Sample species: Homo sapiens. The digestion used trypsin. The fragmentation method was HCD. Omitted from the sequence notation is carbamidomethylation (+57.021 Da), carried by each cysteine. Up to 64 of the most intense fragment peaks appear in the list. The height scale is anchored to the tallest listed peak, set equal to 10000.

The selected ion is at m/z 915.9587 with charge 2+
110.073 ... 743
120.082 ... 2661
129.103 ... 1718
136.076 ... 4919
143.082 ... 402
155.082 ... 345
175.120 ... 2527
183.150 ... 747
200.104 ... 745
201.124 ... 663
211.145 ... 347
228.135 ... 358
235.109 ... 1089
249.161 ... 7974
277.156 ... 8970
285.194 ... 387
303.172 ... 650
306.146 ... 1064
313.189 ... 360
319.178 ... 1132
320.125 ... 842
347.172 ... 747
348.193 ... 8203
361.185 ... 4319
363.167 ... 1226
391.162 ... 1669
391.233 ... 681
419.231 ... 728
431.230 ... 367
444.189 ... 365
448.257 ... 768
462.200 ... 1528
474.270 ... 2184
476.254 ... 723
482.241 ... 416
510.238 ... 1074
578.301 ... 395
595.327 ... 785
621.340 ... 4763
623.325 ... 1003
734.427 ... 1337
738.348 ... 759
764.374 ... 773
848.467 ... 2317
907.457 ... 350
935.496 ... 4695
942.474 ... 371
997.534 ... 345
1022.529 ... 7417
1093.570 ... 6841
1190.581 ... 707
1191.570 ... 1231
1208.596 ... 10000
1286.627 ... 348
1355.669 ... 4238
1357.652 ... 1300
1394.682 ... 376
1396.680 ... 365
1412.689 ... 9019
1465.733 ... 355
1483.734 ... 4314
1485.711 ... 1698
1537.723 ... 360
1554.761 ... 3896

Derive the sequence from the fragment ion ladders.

Precursor m/z 915.9587, charge 2+, neutral mass 1829.903 Da.

For the y series, read from the C-terminus and start from water plus a proton (19.018):
y1 175.120: +156.102 = R
y? 361.185: +186.065 = a gap, perhaps W, or A + D, or E + G
y? 474.270: +113.085 = L/I
y? 621.340: +147.070 = F
y? 734.427: +113.087 = L/I
y? 848.467: +114.040 = N
y? 935.496: +87.029 = S
y? 1022.529: +87.033 = S
y? 1093.570: +71.041 = A
y? 1208.596: +115.026 = D
y? 1355.669: +147.073 = F
y? 1412.689: +57.020 = G
y? 1483.734: +71.045 = A
y? 1554.761: +71.027 = A
Difference between MH+ and the last y ion: 276.15 = a gap, perhaps L/I + Y

From the N-terminus, the b series, with one proton (1.007) as its origin:
b2 277.156: +276.149 = a gap, perhaps L/I + Y
b3 348.193: +71.037 = A
b4 419.231: +71.038 = A
b5 476.254: +57.023 = G
b6 623.325: +147.071 = F
b7 738.348: +115.023 = D
b? 1357.652: +619.304 = a gap, left open

Partial sequence: [276.149]AAGFDASSNLFL[186.065]R. Read L as L or I.

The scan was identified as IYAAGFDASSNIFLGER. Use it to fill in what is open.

IY accounts for the 276.149 gap (calc. 276.147).
GE accounts for the 186.065 gap (calc. 186.064).
Whole peptide: calculated 1829.895 Da, measured 1829.903.

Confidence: very strong, 99%
Ions assigned:
mz,ion
175.120,y1 +R
361.185,y3 +GE
474.270,y4 +L
621.340,y5 +F
734.427,y6 +I
848.467,y7 +N
935.496,y8 +S
1022.529,y9 +S
1093.570,y10 +A
1208.596,y11 +D
1355.669,y12 +F
1412.689,y13 +G
1483.734,y14 +A
1554.761,y15 +A
277.156,b2 +IY
348.193,b3 +A
419.231,b4 +A
476.254,b5 +G
623.325,b6 +F
738.348,b7 +D
1357.652,b13
1190.581,y11-H2O
1191.570,y11-NH3
1394.682,y13-H2O
1537.723,y15-NH3
249.161,a2
448.257,a5
595.327,a6
143.082,int AA
200.104,int AAG
228.135,int NI
235.109,int YA
306.146,int YAA
320.125,int GFD
347.172,int AAGF
363.167,int YAAG
391.162,int AGFD
120.082,imm(F)
136.076,imm(Y)